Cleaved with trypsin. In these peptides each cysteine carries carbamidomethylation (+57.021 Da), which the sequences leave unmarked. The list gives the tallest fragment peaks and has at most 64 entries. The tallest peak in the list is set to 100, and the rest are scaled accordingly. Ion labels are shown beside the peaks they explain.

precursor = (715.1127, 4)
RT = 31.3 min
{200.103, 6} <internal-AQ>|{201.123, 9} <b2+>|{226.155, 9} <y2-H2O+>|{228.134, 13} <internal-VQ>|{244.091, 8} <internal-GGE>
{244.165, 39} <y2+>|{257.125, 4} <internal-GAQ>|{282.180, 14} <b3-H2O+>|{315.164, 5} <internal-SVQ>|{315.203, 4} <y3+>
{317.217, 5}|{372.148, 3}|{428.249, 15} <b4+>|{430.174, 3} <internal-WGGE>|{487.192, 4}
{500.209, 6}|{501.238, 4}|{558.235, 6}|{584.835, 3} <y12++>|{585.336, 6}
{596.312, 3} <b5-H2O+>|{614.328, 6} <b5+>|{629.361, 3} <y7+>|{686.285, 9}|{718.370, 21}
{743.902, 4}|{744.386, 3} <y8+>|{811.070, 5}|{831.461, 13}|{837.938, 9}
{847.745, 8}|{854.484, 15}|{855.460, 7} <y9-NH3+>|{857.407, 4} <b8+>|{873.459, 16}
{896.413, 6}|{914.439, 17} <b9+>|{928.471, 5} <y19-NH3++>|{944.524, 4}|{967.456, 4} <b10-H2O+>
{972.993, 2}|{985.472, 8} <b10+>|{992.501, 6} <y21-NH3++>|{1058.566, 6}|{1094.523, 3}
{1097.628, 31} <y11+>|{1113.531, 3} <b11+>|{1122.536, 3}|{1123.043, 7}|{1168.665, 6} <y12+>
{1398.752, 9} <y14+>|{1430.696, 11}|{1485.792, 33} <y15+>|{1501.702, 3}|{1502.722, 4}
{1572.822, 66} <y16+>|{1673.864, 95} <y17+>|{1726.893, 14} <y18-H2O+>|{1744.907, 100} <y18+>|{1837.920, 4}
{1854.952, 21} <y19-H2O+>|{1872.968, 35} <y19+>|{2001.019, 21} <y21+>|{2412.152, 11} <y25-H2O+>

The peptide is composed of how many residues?
29 residues in total.

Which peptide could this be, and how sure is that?
ISVQWGGEGAQATSSTEAPKKDTAAAAPK
Certainty: firm